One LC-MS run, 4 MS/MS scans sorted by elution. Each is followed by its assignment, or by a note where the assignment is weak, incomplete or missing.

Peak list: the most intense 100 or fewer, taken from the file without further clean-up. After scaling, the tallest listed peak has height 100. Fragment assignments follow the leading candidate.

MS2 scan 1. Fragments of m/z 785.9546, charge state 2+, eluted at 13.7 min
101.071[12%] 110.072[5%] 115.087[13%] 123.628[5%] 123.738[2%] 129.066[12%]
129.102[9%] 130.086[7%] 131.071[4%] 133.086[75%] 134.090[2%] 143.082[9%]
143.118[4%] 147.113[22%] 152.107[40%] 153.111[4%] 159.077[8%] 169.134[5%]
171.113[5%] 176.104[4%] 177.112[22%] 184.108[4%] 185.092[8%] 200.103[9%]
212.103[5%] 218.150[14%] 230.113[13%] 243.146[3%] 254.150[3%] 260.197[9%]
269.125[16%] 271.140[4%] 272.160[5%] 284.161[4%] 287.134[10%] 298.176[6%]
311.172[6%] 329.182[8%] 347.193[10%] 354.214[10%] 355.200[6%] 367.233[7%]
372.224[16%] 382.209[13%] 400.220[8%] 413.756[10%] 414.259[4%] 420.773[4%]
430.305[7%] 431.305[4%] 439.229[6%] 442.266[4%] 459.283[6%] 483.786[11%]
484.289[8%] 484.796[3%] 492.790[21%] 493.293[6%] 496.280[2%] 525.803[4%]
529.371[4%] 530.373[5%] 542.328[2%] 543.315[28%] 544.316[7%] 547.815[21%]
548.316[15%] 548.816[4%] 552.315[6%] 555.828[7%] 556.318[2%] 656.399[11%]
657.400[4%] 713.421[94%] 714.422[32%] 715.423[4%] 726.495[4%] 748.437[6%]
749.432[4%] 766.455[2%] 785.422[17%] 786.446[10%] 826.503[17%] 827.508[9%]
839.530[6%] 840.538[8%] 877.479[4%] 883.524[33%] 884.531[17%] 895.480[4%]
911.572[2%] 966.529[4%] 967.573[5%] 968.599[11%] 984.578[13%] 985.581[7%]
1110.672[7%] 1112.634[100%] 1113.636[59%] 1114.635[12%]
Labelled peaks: none made
Putative peptide: no reliable match

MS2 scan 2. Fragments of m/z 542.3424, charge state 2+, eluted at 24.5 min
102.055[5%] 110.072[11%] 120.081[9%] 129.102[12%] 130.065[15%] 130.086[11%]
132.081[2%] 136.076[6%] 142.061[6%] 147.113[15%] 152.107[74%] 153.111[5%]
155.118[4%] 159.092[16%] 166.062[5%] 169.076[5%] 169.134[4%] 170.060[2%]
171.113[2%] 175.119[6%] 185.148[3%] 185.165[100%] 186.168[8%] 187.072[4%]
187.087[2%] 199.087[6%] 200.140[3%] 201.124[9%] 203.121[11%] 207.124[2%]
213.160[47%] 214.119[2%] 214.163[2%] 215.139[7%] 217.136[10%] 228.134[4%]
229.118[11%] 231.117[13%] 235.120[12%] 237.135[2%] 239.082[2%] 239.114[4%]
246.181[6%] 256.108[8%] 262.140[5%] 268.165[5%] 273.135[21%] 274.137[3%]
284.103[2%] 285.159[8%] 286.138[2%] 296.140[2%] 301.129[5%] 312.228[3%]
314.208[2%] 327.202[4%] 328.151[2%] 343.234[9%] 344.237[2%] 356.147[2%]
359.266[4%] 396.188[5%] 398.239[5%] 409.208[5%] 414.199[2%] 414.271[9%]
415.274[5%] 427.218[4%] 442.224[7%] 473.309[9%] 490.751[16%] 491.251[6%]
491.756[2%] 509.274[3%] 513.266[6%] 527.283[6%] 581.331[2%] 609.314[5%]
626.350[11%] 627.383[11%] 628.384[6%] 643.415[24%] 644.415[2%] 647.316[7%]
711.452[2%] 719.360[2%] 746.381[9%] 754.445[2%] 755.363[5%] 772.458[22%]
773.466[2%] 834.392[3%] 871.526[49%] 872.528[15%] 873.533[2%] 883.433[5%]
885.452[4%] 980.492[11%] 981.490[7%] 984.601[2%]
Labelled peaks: 147.113 y1, 246.181 y2, 359.266 y3, 473.309 y4, 643.415 y6, 772.458 y7, 871.526 y8, 984.601 y9, 213.160 b2, 312.228 b3, 129.102 y1-H2O, 130.086 y1-NH3, 754.445 y7-H2O, 185.165 a2, 286.138 internal-VEG, 327.202 internal-NLV, 398.239 internal-GINL, 414.199 internal-EGIN, 102.055 immonium E, 186.168 a2 iso1, 214.163 b2 iso1, 644.415 y6 iso1, 773.466 y7 iso1, 872.528 y8 iso1, 873.533 y8 iso2
Putative peptide: VIVEGINLVK
Est. probability: 0.99

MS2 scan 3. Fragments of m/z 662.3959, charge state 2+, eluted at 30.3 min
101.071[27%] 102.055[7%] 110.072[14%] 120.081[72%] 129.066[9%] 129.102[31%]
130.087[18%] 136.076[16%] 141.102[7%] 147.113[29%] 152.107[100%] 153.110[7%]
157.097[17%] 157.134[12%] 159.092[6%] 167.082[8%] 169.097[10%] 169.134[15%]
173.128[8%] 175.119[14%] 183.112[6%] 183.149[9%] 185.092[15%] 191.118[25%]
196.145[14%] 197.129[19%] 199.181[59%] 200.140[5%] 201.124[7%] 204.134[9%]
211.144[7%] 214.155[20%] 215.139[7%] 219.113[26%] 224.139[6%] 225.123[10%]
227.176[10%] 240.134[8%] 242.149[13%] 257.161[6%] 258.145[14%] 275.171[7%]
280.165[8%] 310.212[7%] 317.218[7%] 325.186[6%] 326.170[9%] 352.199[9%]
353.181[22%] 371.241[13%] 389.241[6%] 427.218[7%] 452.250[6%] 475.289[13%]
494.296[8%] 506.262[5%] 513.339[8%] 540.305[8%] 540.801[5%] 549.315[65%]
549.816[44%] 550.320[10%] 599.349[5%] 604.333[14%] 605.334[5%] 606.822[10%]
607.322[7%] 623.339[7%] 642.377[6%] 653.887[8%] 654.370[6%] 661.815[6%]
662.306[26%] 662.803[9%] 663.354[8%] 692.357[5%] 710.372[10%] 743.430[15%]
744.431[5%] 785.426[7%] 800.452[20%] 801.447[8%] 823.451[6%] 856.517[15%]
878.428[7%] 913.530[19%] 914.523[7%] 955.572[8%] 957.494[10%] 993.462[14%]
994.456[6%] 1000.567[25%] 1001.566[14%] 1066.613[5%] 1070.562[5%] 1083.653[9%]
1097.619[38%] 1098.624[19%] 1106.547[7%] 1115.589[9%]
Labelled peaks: 147.113 y1, 275.171 y2, 475.289 y4, 604.333 y5, 800.452 y6, 913.530 y7, 1000.567 y8, 1097.619 y9, 549.315 y9²⁺, 227.176 b2, 129.102 y1-H2O, 130.087 y1-NH3, 257.161 y2-H2O, 258.145 y2-NH3, 540.305 y9-H2O²⁺, 199.181 a2, 653.887 p-NH3²⁺, 494.296 internal-PSLK(cr), 623.339 internal-PSLK(cr)E, 710.372 internal-PSLK(cr)ES, 101.071 immonium Q, 102.055 immonium E, 549.816 y9²⁺ iso1, 550.320 y9²⁺ iso2, 605.334 y5 iso1, 1001.566 y8 iso1, 1098.624 y9 iso1
Putative peptide: LIPSLK(cr)ESLQK
Est. probability: 0.99

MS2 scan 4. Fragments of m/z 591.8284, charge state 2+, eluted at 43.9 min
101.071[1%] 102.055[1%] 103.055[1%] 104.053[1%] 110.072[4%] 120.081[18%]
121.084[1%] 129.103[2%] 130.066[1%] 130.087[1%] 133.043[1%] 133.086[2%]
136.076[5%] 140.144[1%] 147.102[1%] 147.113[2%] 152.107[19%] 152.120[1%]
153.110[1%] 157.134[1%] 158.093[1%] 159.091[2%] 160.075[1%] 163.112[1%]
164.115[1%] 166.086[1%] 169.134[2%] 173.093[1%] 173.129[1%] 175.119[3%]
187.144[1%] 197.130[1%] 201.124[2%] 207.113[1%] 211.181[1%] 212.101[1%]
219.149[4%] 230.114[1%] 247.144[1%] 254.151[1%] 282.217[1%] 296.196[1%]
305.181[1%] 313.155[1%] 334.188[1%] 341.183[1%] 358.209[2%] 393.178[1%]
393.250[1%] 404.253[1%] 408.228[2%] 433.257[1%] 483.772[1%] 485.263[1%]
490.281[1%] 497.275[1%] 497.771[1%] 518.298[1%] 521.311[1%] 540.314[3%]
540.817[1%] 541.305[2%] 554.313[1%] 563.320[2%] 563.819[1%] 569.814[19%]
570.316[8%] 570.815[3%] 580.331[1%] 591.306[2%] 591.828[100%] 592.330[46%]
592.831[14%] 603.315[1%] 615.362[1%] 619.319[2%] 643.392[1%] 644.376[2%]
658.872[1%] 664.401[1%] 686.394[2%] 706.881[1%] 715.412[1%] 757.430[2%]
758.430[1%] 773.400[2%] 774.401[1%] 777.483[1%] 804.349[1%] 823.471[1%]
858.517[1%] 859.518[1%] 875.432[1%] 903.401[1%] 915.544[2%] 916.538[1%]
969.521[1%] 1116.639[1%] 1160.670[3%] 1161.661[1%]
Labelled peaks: none made
Putative peptide: no confident match

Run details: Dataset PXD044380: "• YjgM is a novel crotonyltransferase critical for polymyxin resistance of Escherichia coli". The material is from Escherichia coli. Whole-cell protein digested with trypsin; crotonyl-lysine peptides enriched with anti-crotonyl resin; nanoLC on a 15 cm C18 column with a 40 min gradient; NSI Q Exactive Plus MS/MS. Conditions of this sample: material: whole-cell protein; genotype: wild type; extract: crotonyl-lysine peptide enrichment. Peptides were generated by digestion with trypsin. Peptides were fragmented with HCD.